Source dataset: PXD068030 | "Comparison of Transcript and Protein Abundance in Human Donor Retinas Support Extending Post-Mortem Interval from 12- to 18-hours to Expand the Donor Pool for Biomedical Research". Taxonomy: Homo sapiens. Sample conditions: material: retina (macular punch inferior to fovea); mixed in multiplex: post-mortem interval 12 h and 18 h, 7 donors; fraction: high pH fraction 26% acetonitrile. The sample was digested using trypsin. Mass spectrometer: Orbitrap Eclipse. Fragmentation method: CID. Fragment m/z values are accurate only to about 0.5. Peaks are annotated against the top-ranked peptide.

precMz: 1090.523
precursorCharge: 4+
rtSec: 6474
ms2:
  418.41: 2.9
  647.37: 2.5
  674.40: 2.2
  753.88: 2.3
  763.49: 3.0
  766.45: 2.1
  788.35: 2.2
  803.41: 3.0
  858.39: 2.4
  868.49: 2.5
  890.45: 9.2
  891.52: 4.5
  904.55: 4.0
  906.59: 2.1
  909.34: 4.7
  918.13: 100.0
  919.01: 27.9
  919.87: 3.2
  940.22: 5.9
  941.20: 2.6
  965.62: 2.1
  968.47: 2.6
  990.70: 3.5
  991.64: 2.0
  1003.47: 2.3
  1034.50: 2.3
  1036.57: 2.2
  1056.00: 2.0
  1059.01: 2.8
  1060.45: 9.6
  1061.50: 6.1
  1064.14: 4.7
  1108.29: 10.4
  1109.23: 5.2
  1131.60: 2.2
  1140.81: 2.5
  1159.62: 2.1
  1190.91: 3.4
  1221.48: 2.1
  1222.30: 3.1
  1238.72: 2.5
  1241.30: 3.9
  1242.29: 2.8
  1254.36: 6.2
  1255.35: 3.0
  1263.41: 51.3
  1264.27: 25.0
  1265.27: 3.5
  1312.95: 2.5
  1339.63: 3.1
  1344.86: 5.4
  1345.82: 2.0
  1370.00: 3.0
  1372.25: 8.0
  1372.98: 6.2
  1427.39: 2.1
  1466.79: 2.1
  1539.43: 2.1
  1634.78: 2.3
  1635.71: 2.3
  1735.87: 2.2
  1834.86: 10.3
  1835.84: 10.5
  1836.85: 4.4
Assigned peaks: 918.13 -> b14(2+); 1263.41 -> y23(2+); 1835.84 -> b14 isotope; 1108.29 -> b18-H2O(2+); 1834.86 -> b14; 1060.45 -> y10; 890.45 -> y8; 1061.50 -> y10 isotope; 1064.14 -> y19(2+); 1241.30 -> b20(2+); 990.70 -> y18(2+); 803.41 -> y7; 418.41 -> b1; 968.47 -> b7; 1312.95 -> y24(2+); 1003.47 -> y9; 1735.87 -> b13; 674.40 -> y6; 1159.62 -> y11; 766.45 -> b5; 1427.39 -> y26(2+)
Best hit: [TMTpro]-LFGGSSDLM[Oxidation]DYDNVPTTVFTPLEYGC[Carbamidomethyl]VGLSEEEAVAR
Chance of being right: 0.99
Modifications: a TMTpro tag on the N-terminus, oxidation on M9 and carbamidomethylation on C26
Elemental formula: C185[13C]7H293N43[15N]2O66S2
Calculated monoisotopic mass: 4358.0571 Da
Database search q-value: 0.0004
Protein: Thioredoxin reductase 2, mitochondrial (TXNRD2, Q9NNW7)
Species: Homo sapiens